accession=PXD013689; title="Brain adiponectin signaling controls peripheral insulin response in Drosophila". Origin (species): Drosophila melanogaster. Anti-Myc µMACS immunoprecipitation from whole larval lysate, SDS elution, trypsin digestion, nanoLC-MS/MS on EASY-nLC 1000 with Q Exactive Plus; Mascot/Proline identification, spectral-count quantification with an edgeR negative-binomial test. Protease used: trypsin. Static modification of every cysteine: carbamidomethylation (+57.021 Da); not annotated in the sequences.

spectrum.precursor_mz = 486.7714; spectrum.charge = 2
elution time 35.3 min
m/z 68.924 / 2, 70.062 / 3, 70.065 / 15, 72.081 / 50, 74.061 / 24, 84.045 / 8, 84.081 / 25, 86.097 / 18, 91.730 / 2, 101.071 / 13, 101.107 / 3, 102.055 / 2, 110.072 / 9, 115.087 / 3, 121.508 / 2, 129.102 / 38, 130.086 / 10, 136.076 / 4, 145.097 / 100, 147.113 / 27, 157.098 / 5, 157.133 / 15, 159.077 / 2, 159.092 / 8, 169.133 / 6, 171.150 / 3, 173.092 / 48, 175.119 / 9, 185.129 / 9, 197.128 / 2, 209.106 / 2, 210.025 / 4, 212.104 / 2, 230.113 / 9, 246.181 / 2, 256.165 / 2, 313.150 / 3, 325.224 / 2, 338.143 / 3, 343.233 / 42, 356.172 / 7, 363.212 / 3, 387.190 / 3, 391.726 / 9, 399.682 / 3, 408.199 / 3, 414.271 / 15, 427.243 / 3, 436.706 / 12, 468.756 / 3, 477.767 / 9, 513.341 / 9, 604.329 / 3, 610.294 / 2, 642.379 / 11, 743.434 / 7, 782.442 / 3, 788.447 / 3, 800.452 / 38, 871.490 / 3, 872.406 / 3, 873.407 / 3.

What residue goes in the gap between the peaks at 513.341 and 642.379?
Gap: 129.038 | Match: glutamate (E) | Residue mass: 129.043

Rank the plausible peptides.
#1 TAGTEVAPVK	firm

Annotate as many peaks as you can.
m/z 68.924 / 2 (n/a), 70.062 / 3 (n/a), 70.065 / 15 (Imm-P), 72.081 / 50 (Imm-V), 74.061 / 24 (a1), 84.045 / 8 (Imm-E-H2O), 84.081 / 25 (Imm-K-NH3), 86.097 / 18 (n/a), 91.730 / 2 (n/a), 101.071 / 13 (n/a), 101.107 / 3 (Imm-K), 102.055 / 2 (Imm-E), 110.072 / 9 (n/a), 115.087 / 3 (n/a), 121.508 / 2 (n/a), 129.102 / 38 (y1-H2O), 130.086 / 10 (y1-NH3), 136.076 / 4 (n/a), 145.097 / 100 (a2), 147.113 / 27 (y1), 157.098 / 5 (n/a), 157.133 / 15 (n/a), 159.077 / 2 (GT internal), 159.092 / 8 (n/a), 169.133 / 6 (PV-CO internal), 171.150 / 3 (n/a), 173.092 / 48 (b2), 175.119 / 9 (n/a), 185.129 / 9 (n/a), 197.128 / 2 (PV internal), 209.106 / 2 (n/a), 210.025 / 4 (n/a), 212.104 / 2 (b3-H2O), 230.113 / 9 (b3), 246.181 / 2 (y2), 256.165 / 2 (n/a), 313.150 / 3 (b4-H2O), 325.224 / 2 (y3-H2O), 338.143 / 3 (n/a), 343.233 / 42 (y3), 356.172 / 7 (n/a), 363.212 / 3 (y7-H2O++), 387.190 / 3 (GTEV internal), 391.726 / 9 (y8-H2O++), 399.682 / 3 (n/a), 408.199 / 3 (n/a), 414.271 / 15 (y4), 427.243 / 3 (y9-H2O++), 436.706 / 12 (n/a), 468.756 / 3 (n/a), 477.767 / 9 (p-H2O++), 513.341 / 9 (y5), 604.329 / 3 (n/a), 610.294 / 2 (n/a), 642.379 / 11 (y6), 743.434 / 7 (y7), 782.442 / 3 (y8-H2O), 788.447 / 3 (n/a), 800.452 / 38 (y8), 871.490 / 3 (y9), 872.406 / 3 (n/a), 873.407 / 3 (n/a).

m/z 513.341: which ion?
Peak at m/z 513.341, assigned y5: the last 5 residues (VAPVK), charge 1+.

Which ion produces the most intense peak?
What appears at m/z 145.097 is a2, namely the first 2 residues (TA), charge 1+, minus CO.

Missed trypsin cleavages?
Missed sites: 0.